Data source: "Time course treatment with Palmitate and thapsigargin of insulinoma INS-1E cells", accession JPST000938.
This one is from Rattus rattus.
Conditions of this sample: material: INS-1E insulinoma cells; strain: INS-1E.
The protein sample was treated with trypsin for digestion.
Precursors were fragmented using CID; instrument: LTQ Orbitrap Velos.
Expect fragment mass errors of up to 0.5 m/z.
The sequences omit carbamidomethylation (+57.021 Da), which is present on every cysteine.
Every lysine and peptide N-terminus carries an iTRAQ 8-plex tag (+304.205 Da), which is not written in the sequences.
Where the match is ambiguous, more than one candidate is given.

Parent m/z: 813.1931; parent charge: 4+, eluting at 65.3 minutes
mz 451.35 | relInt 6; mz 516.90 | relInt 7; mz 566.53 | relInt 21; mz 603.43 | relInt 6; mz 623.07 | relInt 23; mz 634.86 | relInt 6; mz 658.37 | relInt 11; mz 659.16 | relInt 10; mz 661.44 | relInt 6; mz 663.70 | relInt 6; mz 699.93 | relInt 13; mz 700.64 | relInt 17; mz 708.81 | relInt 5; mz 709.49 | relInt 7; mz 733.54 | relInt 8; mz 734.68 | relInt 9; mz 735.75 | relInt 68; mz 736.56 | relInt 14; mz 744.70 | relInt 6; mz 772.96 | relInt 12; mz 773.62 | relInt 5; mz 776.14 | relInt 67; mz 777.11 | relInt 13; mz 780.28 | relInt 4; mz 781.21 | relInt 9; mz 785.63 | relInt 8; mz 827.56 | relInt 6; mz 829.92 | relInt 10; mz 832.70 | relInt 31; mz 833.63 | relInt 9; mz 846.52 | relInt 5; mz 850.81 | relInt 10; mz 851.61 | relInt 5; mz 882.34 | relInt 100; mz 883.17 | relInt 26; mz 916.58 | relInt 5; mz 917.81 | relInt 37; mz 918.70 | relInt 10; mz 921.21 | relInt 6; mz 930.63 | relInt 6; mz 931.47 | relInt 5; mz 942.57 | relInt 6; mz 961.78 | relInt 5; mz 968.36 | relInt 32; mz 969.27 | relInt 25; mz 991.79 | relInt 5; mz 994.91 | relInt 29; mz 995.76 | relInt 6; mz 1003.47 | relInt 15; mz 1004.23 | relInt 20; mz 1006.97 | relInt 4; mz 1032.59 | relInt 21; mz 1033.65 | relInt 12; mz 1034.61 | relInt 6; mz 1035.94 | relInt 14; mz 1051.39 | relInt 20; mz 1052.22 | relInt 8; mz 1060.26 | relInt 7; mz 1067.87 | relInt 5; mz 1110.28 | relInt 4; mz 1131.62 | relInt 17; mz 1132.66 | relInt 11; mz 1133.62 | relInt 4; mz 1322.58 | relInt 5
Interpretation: EIADLGEVLATAVIPQW[Dioxidation]QKDEQR, 0.80
Neutral mass: 3248.743 Da
Ion assignments: b8 2+ at 566.53; b9 2+ at 623.07; b11-H2O 2+ at 699.93; b11 2+ at 708.81; b4 at 733.54; b12-H2O 2+ at 735.75; b12 2+ at 744.70; y9 2+ at 776.14; y10 2+ at 832.70; b5 at 846.52; b14 2+ at 850.81; y11 2+ at 882.34; y12 2+ at 917.81; y13 2+ at 968.36; y14 2+ at 1003.47; b7 at 1032.59; b7 isotope at 1033.65; y15 2+ at 1060.26; b8 at 1131.62; b8 isotope at 1132.66